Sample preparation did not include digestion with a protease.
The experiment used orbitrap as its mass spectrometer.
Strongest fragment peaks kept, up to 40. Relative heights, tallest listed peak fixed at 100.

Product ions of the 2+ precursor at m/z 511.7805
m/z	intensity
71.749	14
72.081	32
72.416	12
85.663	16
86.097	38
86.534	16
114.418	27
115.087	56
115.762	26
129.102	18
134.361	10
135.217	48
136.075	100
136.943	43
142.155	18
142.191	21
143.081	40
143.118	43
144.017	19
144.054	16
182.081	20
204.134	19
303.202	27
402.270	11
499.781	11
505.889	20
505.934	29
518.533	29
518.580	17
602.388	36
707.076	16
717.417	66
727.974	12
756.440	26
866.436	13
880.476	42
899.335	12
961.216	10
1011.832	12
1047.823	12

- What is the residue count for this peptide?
  Length: 10 residues.

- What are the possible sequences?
  AAYDSLVVGK
Confidence in the match: almost certain, 99%

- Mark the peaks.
  204.134 y2, 303.202 y3, 402.270 y4, 602.388 y6, 717.417 y7, 880.476 y8, 143.081 b2, 129.102 y1-18, 115.087 a2, 72.081 imm V, 86.097 imm L/I, 136.075 imm Y